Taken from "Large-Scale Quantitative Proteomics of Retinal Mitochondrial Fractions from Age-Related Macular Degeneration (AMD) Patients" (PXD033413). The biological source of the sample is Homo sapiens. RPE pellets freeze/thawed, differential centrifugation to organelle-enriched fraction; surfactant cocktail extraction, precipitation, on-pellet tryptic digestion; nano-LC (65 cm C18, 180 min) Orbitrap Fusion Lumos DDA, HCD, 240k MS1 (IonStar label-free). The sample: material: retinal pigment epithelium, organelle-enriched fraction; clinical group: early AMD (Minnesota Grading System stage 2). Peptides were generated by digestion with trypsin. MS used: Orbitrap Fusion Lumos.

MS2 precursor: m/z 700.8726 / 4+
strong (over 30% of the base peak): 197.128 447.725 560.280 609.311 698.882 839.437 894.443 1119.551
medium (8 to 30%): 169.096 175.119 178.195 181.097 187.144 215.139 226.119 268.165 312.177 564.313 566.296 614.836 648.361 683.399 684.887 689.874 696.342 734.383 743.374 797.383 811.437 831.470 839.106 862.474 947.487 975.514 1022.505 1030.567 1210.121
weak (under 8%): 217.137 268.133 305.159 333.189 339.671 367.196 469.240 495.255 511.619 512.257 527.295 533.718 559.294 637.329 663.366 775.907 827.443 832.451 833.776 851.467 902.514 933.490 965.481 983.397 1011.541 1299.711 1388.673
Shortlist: {"ITAPPGTAAAPAKPAPPATPGAPTSPAEHR": "99%"}
Formula: C124H198N36O38 | Monoisotopic mass: 2799.4668 Da | Error: -2.0 ppm | Backbone bonds with an ion: 14 of 29 | Source protein: Distal membrane-arm assembly complex protein 1 (DMAC1, Q96GE9) | Protein's organism: Homo sapiens | Precursor neutral mass: 2799.461 Da | Termini: one end was not made by the enzyme | Residues whose order the peaks leave open: I1-T2, P4-A10, P11-A15, P16-T19, A27-E28
Assignments:
169.096 AP internal
175.119 y1
187.144 a2
197.128 b2-H2O
215.139 b2
226.119 PGA internal
268.165 b3-H2O
305.159 y5^2+
312.177 y2
339.671 y6-H2O^2+
367.196 TAPP internal
447.725 y8^2+
469.240 PGTAAA internal
495.255 PPGTAA internal
512.257 y4
560.280 y11^2+
609.311 y5
696.342 y6
743.374 y15^2+
797.383 y7
839.106 y27^3+
839.437 y27^3+ M+1
851.467 b10
894.443 y8
965.481 y9
975.514 y20^2+
1022.505 y10
1119.551 y11